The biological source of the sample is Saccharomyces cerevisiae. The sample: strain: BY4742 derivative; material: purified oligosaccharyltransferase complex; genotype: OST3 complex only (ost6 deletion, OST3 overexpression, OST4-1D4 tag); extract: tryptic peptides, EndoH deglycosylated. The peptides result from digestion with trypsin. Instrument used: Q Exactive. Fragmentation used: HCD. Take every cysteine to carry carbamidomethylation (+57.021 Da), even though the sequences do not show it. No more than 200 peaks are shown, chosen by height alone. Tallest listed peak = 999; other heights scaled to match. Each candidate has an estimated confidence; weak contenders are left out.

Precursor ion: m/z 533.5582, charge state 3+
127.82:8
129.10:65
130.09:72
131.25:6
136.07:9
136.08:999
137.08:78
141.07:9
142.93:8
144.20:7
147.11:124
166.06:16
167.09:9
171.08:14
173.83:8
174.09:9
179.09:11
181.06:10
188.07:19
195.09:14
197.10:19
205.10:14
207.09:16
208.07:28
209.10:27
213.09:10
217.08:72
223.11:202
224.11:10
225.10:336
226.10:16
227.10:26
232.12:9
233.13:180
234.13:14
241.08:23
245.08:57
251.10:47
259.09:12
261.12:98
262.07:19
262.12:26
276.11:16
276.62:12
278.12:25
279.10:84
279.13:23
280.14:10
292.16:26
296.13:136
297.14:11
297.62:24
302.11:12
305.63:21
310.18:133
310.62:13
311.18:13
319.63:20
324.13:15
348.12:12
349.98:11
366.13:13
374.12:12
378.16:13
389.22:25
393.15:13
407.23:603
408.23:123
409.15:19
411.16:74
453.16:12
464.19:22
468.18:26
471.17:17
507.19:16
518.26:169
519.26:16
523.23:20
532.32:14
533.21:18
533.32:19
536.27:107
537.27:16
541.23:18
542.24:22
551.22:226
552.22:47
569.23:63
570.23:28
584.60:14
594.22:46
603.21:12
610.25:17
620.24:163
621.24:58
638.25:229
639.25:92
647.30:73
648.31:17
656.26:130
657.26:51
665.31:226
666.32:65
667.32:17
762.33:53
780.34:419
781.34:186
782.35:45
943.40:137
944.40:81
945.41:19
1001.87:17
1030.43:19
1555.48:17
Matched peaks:
147.11  y1
310.18  y2
407.23  y3
536.27  y4
665.31  y5
780.34  y6
943.40  y7
1030.43  y8
225.10  b2
296.13  b3
411.16  b4
468.18  b5
569.23  b6
656.26  b7
129.10  y1-H2O
130.09  y1-NH3
292.16  y2-H2O
389.22  y3-H2O
518.26  y4-H2O
647.30  y5-H2O
762.33  y6-H2O
207.09  b2-H2O
278.12  b3-H2O
393.15  b4-H2O
551.22  b6-H2O
276.11  b6-H2O^2
638.25  b7-H2O
319.63  b7-H2O^2
197.10  a2
541.23  a6
209.10  int HA
217.08  int DE-CO
223.11  int SY-CO
227.10  int EP
233.13  int PY-CO
241.08  int EE-H2O
245.08  int DE
251.10  int SY
259.09  int EE
261.12  int PY
279.10  int YD
324.13  int HAD
348.12  int SYD-H2O
366.13  int SYD
374.12  int DEE
471.17  int DEEP
136.08  Imm-Y
137.08  Imm-Y isotope
224.11  int SY-CO isotope
226.10  b2 isotope
234.13  int PY-CO isotope
297.14  b3 isotope
311.18  y2 isotope
408.23  y3 isotope
519.26  y4-H2O isotope
537.27  y4 isotope
552.22  b6-H2O isotope
570.23  b6 isotope
639.25  b7-H2O isotope
648.31  y5-H2O isotope
657.26  b7 isotope
666.32  y5 isotope
667.32  y5 2nd isotope
781.34  y6 isotope
782.35  y6 2nd isotope
944.40  y7 isotope
945.41  y7 2nd isotope
Best hit: SHADGTSYDEEPYK - high, 99%
Elemental formula: C68H95N17O28 | Monoisotopic mass: 1597.6532 Da | Error: -0.3 ppm | Share of listed intensity explained: 88% | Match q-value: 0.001 | Protein: Dolichyl-diphosphooligosaccharide--protein glycosyltransferase subunit WBP1 (WBP1, P33767) | Protein positions: 272-285 | Protein's organism: Saccharomyces cerevisiae | Neutral mass: 1597.653 Da | Specificity: one end was not made by the enzyme | Residues whose order the peaks leave open: S1-H2